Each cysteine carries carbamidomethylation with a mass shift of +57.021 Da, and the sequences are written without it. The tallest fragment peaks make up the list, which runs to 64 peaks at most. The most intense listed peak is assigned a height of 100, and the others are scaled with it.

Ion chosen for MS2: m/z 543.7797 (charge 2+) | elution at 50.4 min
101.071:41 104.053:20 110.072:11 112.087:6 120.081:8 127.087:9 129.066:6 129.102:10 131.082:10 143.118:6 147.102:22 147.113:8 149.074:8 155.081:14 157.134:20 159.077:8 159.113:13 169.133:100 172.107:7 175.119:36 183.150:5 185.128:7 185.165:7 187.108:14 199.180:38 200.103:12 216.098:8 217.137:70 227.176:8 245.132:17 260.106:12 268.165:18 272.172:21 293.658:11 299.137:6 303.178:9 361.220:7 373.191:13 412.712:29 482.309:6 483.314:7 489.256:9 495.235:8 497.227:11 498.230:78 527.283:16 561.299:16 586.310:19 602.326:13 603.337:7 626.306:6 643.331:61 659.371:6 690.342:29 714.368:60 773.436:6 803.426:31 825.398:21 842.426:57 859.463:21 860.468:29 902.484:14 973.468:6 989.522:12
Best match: LMQAGPWQR
Est. probability: 0.99
Chemical formula: C48H75N15O12S
Theoretical neutral mass: 1085.5440 Da
Error: +0.7 ppm
Share of listed intensity explained: 38%
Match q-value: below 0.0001
Source protein: Central apparatus associated protein C1a-86 (CHLRE_02g112100v5, Q45QX3)
Species: Chlamydomonas reinhardtii
Stretches of unproven order: none
Ions assigned:
* 175.119 = y1
* 303.178 = y2
* 489.256 = y3
* 586.310 = y4
* 293.658 = y4^2
* 643.331 = y5
* 714.368 = y6
* 842.426 = y7
* 973.468 = y8
* 245.132 = b2
* 373.191 = b3
* 626.306 = y5-NH3
* 825.398 = y7-NH3
* 217.137 = a2
* 101.071 = immonium Q
* 104.053 = immonium M
* 112.087 = immonium R-NH3

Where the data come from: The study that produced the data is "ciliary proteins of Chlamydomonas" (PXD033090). Organism of origin: Chlamydomonas reinhardtii. Proteolysis: trypsin. MS instrument: Q Exactive HF | fragmentation: HCD.